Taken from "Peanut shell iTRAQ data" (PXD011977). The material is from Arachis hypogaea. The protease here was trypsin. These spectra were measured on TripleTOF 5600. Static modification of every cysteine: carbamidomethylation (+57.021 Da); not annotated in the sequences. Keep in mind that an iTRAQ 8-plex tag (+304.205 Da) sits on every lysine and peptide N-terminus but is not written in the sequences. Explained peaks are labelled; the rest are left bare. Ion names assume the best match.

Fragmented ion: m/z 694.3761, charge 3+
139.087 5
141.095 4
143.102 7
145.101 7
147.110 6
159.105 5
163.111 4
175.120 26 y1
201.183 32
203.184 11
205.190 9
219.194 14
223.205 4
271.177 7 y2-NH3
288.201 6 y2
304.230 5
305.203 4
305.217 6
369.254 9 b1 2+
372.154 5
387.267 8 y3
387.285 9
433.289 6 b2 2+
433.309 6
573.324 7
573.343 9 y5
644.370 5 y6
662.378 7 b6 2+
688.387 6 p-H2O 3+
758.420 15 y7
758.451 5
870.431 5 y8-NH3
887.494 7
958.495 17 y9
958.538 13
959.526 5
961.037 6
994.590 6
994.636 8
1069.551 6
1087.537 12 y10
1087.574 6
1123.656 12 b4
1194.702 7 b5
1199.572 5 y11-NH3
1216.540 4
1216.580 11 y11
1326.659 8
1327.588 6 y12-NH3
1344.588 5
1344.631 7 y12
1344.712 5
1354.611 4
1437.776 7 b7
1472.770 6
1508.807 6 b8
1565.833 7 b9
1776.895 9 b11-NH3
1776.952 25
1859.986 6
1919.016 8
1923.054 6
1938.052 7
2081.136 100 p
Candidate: KQEEAENAGEVLR
Reliability: 99%
Calculated mass: 2080.1374 Da | Precursor error: -14.9 ppm | Cleavages seen: 12 of 12 | Measured neutral mass: 2080.106 Da